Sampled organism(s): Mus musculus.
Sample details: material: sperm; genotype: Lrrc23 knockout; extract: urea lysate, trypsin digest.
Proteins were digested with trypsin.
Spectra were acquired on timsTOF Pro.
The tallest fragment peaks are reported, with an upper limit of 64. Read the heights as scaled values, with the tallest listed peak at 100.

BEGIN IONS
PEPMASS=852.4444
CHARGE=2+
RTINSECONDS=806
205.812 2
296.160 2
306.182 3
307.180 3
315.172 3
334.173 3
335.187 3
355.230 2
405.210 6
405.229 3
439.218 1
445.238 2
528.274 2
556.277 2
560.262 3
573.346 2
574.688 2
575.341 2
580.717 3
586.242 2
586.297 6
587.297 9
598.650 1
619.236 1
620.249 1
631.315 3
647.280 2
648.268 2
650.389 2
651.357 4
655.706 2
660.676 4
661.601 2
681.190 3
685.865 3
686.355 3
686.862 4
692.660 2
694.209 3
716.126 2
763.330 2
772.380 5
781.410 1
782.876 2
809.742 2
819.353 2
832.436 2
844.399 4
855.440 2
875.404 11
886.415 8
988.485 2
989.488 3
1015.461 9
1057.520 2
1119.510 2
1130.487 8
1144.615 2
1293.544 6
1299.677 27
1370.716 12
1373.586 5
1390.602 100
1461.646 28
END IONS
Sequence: [Carbamidomethyl]-YLAPTILTDVDPNSK
Assignment confidence: 40%
Neutral mass: 1702.874 Da
Annotated peaks: 306.18 (a2); 334.17 (b2); 405.21 (b3); 445.24 (y4); 560.26 (y5); 875.40 (y8); 988.49 (y9); 1144.62 (b10); 1299.68 (y12); 1370.72 (y13)